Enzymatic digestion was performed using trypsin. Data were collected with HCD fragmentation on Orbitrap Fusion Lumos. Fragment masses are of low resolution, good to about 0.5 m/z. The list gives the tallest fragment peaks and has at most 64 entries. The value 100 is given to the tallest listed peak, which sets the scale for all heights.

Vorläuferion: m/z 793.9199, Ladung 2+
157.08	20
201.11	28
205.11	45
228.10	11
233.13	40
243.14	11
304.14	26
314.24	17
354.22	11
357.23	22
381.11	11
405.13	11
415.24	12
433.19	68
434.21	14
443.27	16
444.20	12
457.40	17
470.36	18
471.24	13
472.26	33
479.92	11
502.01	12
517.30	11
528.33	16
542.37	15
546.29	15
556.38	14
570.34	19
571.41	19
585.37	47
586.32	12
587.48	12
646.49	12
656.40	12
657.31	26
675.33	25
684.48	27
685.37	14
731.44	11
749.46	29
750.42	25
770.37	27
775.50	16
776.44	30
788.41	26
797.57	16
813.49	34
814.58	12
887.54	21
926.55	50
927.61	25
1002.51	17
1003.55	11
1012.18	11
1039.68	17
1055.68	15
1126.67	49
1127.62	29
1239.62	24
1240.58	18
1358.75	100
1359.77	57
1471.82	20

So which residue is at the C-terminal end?
P = proline.

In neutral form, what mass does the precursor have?
Multiplying (m/z − 1.00728) by 2 gives a neutral mass of 1585.825 Da.

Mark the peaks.
y4 at 472.26; y5 +I at 585.37; b2 +TM at 233.13; b3 +A at 304.14; b4 +E at 433.19; b5 +I at 546.29; b6 +E at 675.33; b7 +L at 788.41; b8 +V at 887.54; b9 +D at 1002.51; b12 +IKD at 1358.75; b13 +I at 1471.82; b4-H2O at 415.24; b5-H2O at 528.33; b6-H2O at 657.31; b7-H2O at 770.37; a2 at 205.11; a4 at 405.13; b4 M+1 at 434.21; y5 M+1 at 586.32; b9 M+1 at 1003.55; b12 M+1 at 1359.77

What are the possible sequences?
TMAEIELVDIKDIP
ID confidence: 99%
Next best: none close

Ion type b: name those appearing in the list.
b2, b3, b4, b5, b6, b7, b8, b9, b12 and b13.

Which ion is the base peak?
m/z 1358.75: b12, the first 12 residues (TMAEIELVDIKD), charge 1+.